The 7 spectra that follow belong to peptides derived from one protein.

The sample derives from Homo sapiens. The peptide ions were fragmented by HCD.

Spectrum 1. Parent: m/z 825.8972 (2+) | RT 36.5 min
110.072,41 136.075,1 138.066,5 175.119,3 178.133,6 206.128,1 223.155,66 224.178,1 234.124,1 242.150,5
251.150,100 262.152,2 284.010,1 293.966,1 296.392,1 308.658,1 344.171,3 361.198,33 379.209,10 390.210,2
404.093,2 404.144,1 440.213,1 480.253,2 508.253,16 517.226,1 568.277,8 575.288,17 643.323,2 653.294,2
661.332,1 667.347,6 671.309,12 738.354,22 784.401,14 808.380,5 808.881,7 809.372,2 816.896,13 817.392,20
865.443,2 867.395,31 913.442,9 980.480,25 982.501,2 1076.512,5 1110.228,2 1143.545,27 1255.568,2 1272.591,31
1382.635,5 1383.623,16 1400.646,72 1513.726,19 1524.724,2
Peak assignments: [(251.150, "b2"), (1400.646, "y11"), (223.155, "a2"), (110.072, "immonium H"), (361.198, "b3-H2O"), (867.395, "y7"), (1272.591, "y10"), (1143.545, "y9"), (980.480, "y8"), (738.354, "y6"), (817.392, "parent-NH3++"), (1513.726, "y12"), (575.288, "y5"), (1383.623, "y11-NH3"), (508.253, "b4"), (784.401, "b6"), (816.896, "parent-H2O++"), (671.309, "b5"), (379.209, "b3"), (913.442, "b7"), (242.150, "internal LQ"), (1382.635, "y11-H2O"), (1076.512, "b8"), (175.119, "y1"), (643.323, "a5"), (390.210, "y3"), (1255.568, "y10-NH3"), (262.152, "y2"), (136.075, "immonium Y")]
What it could be:
1. HLQEYIEYGQQSR | confident

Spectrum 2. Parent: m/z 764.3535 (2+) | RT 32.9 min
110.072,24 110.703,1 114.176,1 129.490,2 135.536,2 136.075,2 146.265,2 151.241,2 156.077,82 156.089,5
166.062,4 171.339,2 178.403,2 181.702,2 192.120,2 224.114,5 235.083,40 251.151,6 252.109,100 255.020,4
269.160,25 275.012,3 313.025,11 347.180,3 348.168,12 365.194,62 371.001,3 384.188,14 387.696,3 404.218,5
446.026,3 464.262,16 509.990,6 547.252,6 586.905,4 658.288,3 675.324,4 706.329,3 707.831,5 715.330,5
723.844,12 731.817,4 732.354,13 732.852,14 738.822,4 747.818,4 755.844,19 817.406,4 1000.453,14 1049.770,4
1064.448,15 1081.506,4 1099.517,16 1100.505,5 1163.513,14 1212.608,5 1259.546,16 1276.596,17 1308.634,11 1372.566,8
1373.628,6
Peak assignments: [(252.109, "b2"), (156.077, "y1"), (365.194, "b3"), (235.083, "b2-NH3"), (269.160, "y2"), (110.072, "immonium H"), (755.844, "parent-NH3++"), (1276.596, "y10"), (1259.546, "b10"), (464.262, "b4"), (1099.517, "y9-CH4SO"), (1064.448, "y8"), (732.852, "parent-CH4SO++ 13C"), (384.188, "y3"), (1163.513, "y9"), (1000.453, "y8-CH4SO"), (732.354, "parent-CH4SO++"), (348.168, "b3-NH3"), (1308.634, "b11-CH4SO"), (251.151, "y2-H2O"), (547.252, "y4"), (224.114, "a2"), (1212.608, "y10-CH4SO"), (347.180, "b3-H2O"), (658.288, "y5-NH3"), (136.075, "immonium Y")]
What it could be:
1. NHLVNM[Oxidation]QQYDLH | confident

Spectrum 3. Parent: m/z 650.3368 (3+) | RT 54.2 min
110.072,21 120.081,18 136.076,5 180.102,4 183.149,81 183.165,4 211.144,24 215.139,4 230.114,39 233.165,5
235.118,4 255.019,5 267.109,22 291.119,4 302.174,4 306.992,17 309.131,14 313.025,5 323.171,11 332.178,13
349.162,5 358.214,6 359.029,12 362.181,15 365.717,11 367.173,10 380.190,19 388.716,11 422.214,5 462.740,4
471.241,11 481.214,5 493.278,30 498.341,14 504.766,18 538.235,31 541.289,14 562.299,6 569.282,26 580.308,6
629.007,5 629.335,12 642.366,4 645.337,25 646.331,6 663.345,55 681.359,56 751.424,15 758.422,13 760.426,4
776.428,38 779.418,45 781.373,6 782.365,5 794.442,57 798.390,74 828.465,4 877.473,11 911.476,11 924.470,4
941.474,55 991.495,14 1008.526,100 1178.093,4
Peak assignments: [(1008.526, "y9"), (183.149, "internal PI-CO"), (798.390, "y7"), (794.442, "b7"), (681.359, "b6"), (941.474, "b8"), (663.345, "b6-H2O"), (230.114, "y2"), (776.428, "b7-H2O"), (538.235, "y5"), (493.278, "b4"), (211.144, "internal PI"), (267.109, "b2"), (110.072, "immonium H"), (380.190, "b3"), (120.081, "immonium F"), (504.766, "y9++"), (362.181, "b3-H2O"), (309.131, "internal GNH"), (991.495, "y9-NH3"), (332.178, "b6-H2O++"), (388.716, "b7-H2O++"), (877.473, "b8-CH4SO"), (911.476, "y8"), (471.241, "b8++"), (367.173, "y3"), (781.373, "y7-NH3"), (562.299, "b5-H2O"), (358.214, "internal PIF"), (580.308, "b5"), (422.214, "internal LGNH"), (629.007, "parent-CH4SO+++"), (349.162, "y3-H2O"), (481.214, "y4"), (642.366, "internal PIFLGN"), (235.118, "internal HP"), (215.139, "internal TL"), (302.174, "internal IST")]
What it could be:
1. HELISTLM[Oxidation]PIFLGNHPN | confident

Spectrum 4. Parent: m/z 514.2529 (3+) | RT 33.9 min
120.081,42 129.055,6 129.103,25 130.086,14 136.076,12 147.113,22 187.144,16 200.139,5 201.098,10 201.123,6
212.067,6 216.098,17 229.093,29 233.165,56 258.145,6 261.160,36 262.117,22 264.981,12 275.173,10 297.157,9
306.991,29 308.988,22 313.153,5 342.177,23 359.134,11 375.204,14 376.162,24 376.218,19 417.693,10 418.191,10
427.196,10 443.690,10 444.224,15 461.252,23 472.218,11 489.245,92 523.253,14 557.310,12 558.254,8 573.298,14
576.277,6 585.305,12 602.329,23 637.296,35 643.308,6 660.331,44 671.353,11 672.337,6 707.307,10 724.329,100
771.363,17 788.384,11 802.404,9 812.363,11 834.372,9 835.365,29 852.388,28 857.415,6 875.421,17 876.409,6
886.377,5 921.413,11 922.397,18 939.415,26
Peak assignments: [(724.329, "y6"), (489.245, "b4"), (233.165, "a2"), (660.331, "y6-CH4SO"), (120.081, "immonium F"), (261.160, "b2"), (637.296, "y5"), (835.365, "y7-NH3"), (229.093, "internal NN"), (852.388, "y7"), (939.415, "y8"), (129.103, "y1-H2O"), (376.162, "internal FNN"), (602.329, "b5"), (461.252, "a4"), (342.177, "internal NNL"), (147.113, "y1"), (262.117, "internal FN"), (376.218, "y3"), (922.397, "y8-NH3"), (875.421, "y8-CH4SO"), (216.098, "internal SQ"), (573.298, "y5-CH4SO"), (130.086, "y1-NH3"), (523.253, "y4"), (375.204, "b3"), (585.305, "b5-NH3"), (472.218, "b4-NH3"), (671.353, "b6-H2O"), (921.413, "y8-H2O"), (788.384, "y7-CH4SO"), (707.307, "y6-NH3"), (275.173, "y2"), (201.098, "internal NN-CO"), (418.191, "y7-H2O++ 13C"), (417.693, "y7-H2O++"), (834.372, "y7-H2O"), (201.123, "internal LS"), (258.145, "y2-NH3"), (672.337, "b6-NH3")]
What it could be:
1. IFNNLSQSNM[Oxidation]TQK | confident

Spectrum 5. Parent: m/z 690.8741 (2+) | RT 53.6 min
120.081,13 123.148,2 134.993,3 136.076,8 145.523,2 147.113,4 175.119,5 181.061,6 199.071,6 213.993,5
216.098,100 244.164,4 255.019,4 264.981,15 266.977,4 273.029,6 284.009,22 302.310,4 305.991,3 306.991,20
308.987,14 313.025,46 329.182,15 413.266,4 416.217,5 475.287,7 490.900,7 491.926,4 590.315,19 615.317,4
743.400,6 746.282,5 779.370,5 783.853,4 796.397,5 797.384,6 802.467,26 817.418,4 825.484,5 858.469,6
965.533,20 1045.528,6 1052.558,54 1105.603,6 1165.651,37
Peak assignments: [(216.098, "b2"), (1052.558, "y9"), (1165.651, "y10"), (802.467, "y7"), (965.533, "y8"), (590.315, "y5"), (329.182, "b3"), (136.076, "immonium Y"), (475.287, "y4"), (199.071, "b2-NH3"), (416.217, "b4"), (147.113, "y1")]
What it could be:
1. SQISYLVDNLTK | confident

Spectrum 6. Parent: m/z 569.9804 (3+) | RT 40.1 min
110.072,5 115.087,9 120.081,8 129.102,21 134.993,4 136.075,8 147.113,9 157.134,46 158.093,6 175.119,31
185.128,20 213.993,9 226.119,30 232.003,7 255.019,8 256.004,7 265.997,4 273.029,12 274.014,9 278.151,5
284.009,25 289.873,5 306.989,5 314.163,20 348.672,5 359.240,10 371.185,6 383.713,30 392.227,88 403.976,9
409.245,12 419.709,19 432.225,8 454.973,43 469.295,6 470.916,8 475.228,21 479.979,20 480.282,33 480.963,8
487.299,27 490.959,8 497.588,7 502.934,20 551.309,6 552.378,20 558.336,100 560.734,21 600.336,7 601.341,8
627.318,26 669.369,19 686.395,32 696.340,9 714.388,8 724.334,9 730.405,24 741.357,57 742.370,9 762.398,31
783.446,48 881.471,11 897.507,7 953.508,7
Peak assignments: [(558.336, "y5"), (392.227, "y7++"), (783.446, "y7"), (157.134, "a2"), (480.282, "b5"), (686.395, "y6"), (762.398, "y14++"), (175.119, "y1"), (383.713, "y7-NH3++"), (226.119, "internal PQ"), (487.299, "y4"), (627.318, "internal PPTLAM[Oxidation]"), (730.405, "y14-CH4SO++"), (185.128, "b2"), (669.369, "y6-NH3"), (409.245, "internal IPPT"), (359.240, "y3"), (158.093, "y1-NH3")]
What it could be:
1. AIPPTLAM[Oxidation]NPQAQALR | confident

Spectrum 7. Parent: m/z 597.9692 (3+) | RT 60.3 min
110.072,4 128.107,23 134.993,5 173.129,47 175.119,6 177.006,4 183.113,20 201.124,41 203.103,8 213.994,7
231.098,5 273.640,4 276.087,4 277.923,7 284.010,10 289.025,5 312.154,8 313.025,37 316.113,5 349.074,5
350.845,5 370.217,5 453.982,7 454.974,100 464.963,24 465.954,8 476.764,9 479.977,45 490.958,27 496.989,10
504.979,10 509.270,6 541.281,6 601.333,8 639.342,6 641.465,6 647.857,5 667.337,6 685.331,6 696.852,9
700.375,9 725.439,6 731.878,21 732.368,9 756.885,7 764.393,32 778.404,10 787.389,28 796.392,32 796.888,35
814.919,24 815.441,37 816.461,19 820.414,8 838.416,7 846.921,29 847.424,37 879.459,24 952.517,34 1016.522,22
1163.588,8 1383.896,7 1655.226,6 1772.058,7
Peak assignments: [(173.129, "a2"), (201.124, "b2"), (847.424, "y14++ 13C"), (796.888, "y13++ 13C"), (952.517, "y8-CH4SO"), (764.393, "y13-CH4SO++"), (796.392, "y13++"), (846.921, "y14++"), (787.389, "y13-H2O++"), (814.919, "y14-CH4SO++"), (879.459, "y7"), (1016.522, "y8"), (731.878, "y12++"), (183.113, "b2-H2O"), (778.404, "y6"), (601.333, "y5-CH4SO"), (1163.588, "y9"), (312.154, "b3-H2O"), (838.416, "y14-NH3++"), (175.119, "y1"), (316.113, "internal EAD"), (110.072, "immonium H")]
What it could be:
1. VTEADLFHTIETLM[Oxidation]R | confident

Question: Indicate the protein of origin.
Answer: CCR4-NOT transcription complex subunit 1 (CNOT1, A5YKK6).